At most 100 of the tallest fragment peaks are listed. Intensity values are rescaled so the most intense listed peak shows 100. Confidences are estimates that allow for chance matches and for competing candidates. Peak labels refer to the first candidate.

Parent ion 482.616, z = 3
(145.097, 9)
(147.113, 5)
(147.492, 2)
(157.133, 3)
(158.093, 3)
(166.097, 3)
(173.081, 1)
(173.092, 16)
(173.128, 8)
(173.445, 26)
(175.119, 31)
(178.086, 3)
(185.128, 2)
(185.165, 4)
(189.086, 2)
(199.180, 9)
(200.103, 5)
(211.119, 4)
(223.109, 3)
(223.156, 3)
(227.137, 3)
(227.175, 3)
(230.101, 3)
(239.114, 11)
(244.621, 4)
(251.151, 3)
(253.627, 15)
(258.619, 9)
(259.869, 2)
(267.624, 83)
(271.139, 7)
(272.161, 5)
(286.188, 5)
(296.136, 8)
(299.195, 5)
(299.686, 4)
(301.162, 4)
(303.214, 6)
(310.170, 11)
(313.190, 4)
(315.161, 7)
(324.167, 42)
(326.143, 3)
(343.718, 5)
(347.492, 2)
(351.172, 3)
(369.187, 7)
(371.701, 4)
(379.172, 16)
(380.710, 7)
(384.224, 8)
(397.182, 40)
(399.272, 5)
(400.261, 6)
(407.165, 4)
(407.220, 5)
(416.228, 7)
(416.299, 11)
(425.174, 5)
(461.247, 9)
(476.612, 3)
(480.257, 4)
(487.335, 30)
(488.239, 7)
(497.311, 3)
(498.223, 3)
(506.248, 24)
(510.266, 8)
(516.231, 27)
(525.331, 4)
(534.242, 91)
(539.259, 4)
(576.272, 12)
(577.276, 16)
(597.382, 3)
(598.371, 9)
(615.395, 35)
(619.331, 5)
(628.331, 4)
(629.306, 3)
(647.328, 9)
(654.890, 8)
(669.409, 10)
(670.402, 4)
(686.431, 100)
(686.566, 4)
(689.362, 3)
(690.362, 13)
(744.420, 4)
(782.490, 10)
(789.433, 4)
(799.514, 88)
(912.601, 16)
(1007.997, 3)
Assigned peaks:
  157.133 int LA-CO
  158.093 y1-NH3+
  175.119 y1+
  185.128 int LA
  189.086 int TS
  199.180 int IL-CO
  200.103 int AQ
  211.119 a2+
  223.156 int HI-CO
  227.175 int IL
  239.114 b2+
  251.151 int HI
  258.619 b5-H2O++
  267.624 b5++
  271.139 int AQA
  286.188 y2-NH3+
  296.136 int SAH
  299.686 y5-NH3++
  303.214 y2+
  313.190 int LAQ
  315.161 b6-H2O++
  324.167 b6++
  326.143 b3+
  343.718 y6++
  369.187 a4+
  371.701 b7-H2O++
  379.172 b4-H2O+
  380.710 b7++
  384.224 int LAQA
  397.182 b4+
  399.272 y3-NH3+
  400.261 y7++
  407.220 b8-H2O++
  416.228 b8++
  416.299 y3+
  476.612 precursor-H2O+++
  480.257 b9++
  487.335 y4+
  506.248 a5+
  516.231 b5-H2O+
  525.331 y9++
  534.242 b5+
  598.371 y5-NH3+
  615.395 y5+
  619.331 a6+
  647.328 b6+
  654.890 y12++
  669.409 y6-NH3+
  686.431 y6+
  782.490 y7-NH3+
  799.514 y7+
  912.601 y8+
Candidates, best first:
1) HTSAHILAQAIKR - 99%
Elemental formula: C63H108N22O17
Monoisotopic mass: 1444.8263 Da
Intensity explained: 77%
Bonds covered: 12 of 12
From protein: Threonine--tRNA ligase (thrS, Q189B8)
Location: 73-85
Residues the ladder does not order: none

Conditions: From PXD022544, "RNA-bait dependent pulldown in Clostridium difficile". The sample was sourced from Clostridioides difficile 630. Conditions of this sample: strain: 630; material: cell lysate; extract: RNA-bait pull-down eluate (streptavidin beads). Digest: trypsin. MS/MS on Orbitrap Fusion, fragmentation by HCD.